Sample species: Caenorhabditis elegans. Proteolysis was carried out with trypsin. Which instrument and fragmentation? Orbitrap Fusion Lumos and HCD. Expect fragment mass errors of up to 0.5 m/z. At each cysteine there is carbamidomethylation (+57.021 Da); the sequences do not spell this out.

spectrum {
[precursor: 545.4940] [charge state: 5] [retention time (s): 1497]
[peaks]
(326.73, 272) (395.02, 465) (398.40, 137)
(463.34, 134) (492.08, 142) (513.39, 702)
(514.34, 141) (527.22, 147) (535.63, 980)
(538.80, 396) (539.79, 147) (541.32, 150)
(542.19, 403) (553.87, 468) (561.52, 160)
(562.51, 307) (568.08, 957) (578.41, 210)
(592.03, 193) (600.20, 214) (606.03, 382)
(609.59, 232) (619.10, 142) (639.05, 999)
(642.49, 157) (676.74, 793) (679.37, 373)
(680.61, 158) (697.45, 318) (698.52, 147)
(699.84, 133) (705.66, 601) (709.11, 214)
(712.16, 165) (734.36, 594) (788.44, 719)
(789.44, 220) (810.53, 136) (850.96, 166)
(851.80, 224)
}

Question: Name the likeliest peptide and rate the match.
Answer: KLGVDPSLVNPHGGAVSIGHPIGMSGAR [99%]

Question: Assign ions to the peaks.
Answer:
b4	398.40
y9^2	463.34
y10^2	492.08
b5	513.39
b5 13C	514.34
y17^3	535.63
parent-18^5	542.19
y18^3	568.08
y6	578.41
y12^2	592.03
y19^3	606.03
y20^3	639.05
y21^3 or y14^2	676.74
b7	697.45
b7 13C	698.52
y15^2 or y22^3	705.66
y16^2	734.36
y8	788.44
y8 13C	789.44
b8	810.53
y18^2	850.96

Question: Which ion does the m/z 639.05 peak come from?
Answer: m/z 639.05 is labelled y20^3, which refers to the last 20 residues (VNPHGGAVSIGHPIGMSGAR), charge 3+.

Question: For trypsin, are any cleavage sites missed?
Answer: It contains 1, located after K1.

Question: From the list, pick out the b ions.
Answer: b4, b5, b7 and b8.

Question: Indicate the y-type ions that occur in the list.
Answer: y6, y8, y9, y10, y12, y16, y17, y18, y19 and y20.